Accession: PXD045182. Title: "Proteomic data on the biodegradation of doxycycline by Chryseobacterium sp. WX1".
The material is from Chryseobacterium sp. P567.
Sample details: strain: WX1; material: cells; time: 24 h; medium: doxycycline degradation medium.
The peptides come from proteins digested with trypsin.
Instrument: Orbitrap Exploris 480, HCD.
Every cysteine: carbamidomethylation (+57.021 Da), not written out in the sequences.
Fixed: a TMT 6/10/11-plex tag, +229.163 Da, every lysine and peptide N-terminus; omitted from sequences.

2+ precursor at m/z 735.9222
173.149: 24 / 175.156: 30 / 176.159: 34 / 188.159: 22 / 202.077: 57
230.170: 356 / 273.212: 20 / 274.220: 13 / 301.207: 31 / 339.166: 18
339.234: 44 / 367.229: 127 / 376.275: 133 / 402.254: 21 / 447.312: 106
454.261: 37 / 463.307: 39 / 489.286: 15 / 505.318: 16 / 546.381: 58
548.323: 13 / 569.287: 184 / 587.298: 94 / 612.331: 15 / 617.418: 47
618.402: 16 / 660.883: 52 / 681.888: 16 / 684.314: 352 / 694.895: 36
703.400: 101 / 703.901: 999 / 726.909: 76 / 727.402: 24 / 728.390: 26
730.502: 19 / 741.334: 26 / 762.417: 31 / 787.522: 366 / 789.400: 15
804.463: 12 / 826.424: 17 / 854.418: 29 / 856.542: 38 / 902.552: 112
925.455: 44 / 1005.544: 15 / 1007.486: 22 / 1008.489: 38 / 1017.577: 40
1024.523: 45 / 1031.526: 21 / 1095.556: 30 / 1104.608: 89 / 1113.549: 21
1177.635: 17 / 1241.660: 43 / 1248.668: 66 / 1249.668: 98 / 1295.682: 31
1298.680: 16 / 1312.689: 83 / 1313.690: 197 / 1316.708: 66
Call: HSDN[+0.9840]GLAVAK
Match probability: 0.99
Formula: C58[13C]8H109N15[15N]2O20
Theoretical neutral mass: 1469.8244 Da
Mass error: +3.7 ppm
Bond coverage: 9 of 9
Peak identities:
787.522  y6
230.170  intact tag
684.314  b4
569.287  b3
376.275  y1
367.229  b1
902.552  y7
447.312  y2
1104.608  y9
726.909  prec-H2O++
546.381  y3
617.418  y4
1024.523  b8
925.455  b7
339.234  a1
1017.577  y8
454.261  b2
1095.556  b9
854.418  b6
741.334  b5
727.402  prec-NH3++
730.502  y5
826.424  a6